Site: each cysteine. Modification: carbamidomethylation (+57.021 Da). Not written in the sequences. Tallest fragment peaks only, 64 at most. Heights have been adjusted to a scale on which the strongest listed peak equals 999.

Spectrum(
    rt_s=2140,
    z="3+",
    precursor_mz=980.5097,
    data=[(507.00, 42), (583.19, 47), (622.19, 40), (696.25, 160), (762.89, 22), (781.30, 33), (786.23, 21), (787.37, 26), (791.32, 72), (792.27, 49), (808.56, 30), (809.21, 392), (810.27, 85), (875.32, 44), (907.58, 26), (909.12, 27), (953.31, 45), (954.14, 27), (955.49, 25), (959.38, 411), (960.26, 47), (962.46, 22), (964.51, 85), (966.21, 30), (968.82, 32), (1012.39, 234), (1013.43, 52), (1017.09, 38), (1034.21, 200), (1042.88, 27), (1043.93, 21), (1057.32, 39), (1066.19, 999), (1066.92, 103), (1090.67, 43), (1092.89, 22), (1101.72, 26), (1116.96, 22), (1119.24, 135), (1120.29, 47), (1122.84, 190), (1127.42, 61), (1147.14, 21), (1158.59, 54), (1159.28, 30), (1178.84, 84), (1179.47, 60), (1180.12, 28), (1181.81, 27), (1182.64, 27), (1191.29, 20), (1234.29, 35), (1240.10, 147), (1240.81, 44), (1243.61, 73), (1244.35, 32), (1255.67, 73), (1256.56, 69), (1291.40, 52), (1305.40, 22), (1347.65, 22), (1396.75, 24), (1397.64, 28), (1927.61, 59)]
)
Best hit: TNTHELIPM[Oxidation]ENFQIQDPKIDEAIVK
Confidence in the match: fairly confident, 90%
Mods: oxidation on M9
Chemical formula: C129H207N33O43S
Calculated mass: 2938.4746 Da
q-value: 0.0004
Taxon: Trichococcus patagoniensis
Observed mass: 2938.507 Da
Identified fragments:
m/z 1066.19: y18++
m/z 809.21: b7
m/z 1012.39: y9
m/z 1122.84: y19++
m/z 696.25: b6
m/z 810.27: b7 M+1
m/z 964.51: b16++
m/z 1178.84: y20++
m/z 1243.61: y21++
m/z 791.32: b7-H2O
m/z 1127.42: y10
m/z 1927.61: b16
m/z 1013.43: y9 M+1
m/z 583.19: b5
m/z 787.37: y7
m/z 1347.65: b23++

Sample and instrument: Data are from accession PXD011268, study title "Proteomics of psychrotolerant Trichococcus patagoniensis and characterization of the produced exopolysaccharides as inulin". The sample was obtained from Trichococcus patagoniensis. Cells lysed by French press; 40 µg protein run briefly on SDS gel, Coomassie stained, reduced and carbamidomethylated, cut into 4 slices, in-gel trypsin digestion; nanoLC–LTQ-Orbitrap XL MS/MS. Sample details: strain: DSM 18806T; material: cells; treatment: growth at 30 °C; extract: French press lysate, in-gel tryptic digest; fraction: gel slice b. enzyme=trypsin. These are CID spectra. Fragment tolerance: 0.5 m/z.